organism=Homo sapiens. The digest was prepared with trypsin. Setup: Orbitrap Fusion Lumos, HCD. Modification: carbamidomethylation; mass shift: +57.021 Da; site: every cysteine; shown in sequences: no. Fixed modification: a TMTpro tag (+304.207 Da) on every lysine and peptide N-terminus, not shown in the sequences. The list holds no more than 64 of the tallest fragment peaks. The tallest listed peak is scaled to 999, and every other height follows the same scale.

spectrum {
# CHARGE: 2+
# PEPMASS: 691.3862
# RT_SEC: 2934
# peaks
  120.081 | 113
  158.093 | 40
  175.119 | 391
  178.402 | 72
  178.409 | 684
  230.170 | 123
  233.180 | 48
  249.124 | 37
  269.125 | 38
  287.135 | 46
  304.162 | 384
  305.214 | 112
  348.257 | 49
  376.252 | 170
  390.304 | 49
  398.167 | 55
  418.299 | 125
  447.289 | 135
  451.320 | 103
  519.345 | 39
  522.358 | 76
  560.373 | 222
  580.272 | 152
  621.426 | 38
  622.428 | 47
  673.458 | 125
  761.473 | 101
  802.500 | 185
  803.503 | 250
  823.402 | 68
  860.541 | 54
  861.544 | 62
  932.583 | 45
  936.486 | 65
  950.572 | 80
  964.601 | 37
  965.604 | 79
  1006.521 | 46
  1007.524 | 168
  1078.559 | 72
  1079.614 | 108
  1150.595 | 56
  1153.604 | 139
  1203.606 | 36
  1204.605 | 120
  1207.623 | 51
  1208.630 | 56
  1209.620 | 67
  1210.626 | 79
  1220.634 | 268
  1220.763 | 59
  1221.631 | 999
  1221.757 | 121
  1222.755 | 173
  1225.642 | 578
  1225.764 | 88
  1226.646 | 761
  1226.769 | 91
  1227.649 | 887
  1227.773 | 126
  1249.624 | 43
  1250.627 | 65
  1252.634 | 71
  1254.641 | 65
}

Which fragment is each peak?
175.119 = y1, 304.162 = y2, 580.272 = y4, 1006.521 = y8, 376.252 = b1, 447.289 = b2, 560.373 = b3, 673.458 = b4, 802.500 = b5, 158.093 = y1-NH3, 287.135 = y2-NH3, 348.257 = a1, 120.081 = imm(F), 305.214 = intact tag

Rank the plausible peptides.
AALLEFEER - secure, 99%